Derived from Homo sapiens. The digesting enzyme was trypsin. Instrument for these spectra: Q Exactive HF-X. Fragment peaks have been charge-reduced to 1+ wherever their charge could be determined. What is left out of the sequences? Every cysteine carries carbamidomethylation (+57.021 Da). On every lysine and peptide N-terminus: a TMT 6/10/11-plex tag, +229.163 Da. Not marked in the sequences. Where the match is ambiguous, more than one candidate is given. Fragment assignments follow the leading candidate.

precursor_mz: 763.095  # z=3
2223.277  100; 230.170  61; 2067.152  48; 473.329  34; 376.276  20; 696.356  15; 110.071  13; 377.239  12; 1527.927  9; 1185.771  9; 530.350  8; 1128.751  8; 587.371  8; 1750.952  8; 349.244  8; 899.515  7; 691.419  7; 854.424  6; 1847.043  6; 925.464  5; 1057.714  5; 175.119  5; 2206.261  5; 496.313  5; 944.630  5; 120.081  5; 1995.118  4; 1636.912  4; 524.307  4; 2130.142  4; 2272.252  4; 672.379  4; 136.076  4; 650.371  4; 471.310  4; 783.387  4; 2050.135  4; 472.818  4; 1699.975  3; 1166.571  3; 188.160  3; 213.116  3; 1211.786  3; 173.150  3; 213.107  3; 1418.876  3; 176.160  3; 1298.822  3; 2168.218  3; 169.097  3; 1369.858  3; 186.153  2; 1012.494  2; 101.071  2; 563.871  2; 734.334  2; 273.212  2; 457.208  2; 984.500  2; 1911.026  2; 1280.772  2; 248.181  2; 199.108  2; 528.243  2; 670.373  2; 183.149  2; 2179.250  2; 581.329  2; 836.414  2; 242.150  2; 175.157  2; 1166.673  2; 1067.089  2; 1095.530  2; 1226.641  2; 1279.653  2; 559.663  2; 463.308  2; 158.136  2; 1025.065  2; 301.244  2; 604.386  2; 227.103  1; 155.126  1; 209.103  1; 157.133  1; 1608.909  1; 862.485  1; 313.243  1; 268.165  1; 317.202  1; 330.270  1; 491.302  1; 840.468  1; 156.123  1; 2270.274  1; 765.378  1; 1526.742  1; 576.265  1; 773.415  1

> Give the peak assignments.
376.28  y1
473.33  y2
587.37  y3
944.63  y4
472.82  y4++
1057.71  y5
1128.75  y6
1911.03  y14
377.24  b1
524.31  b2
581.33  b3
696.36  b4
783.39  b5
854.42  b6
925.46  b7
1012.49  b8
1211.79  y7-CH4SO
1298.82  y8-CH4SO
1369.86  y9-CH4SO
1527.93  y11-CH4SO
1699.98  y13-CH4SO
1847.04  y14-CH4SO
765.38  b5-H2O
836.41  b6-H2O
1095.53  b9-CH4SO
1166.57  b10-CH4SO
1279.65  b11-CH4SO
1636.91  b12-CH4SO
1750.95  b13-CH4SO
349.24  a1
496.31  a2
984.50  a8
120.08  F immonium
230.17  whole tag

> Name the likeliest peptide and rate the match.
* FFGDSAASM[Oxidation]AIKNPK, 99%

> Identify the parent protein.
Hypoxia up-regulated protein 1 (HYOU1, Q9Y4L1), residues 80 to 94.

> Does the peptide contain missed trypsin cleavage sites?
1 in total, after K12.

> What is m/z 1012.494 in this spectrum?
Ion b8 is the peak at m/z 1012.494: the first 8 residues (FFGDSAAS), charge 1+.

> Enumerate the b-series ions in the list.
b1, b2, b3, b4, b5, b6, b7 and b8.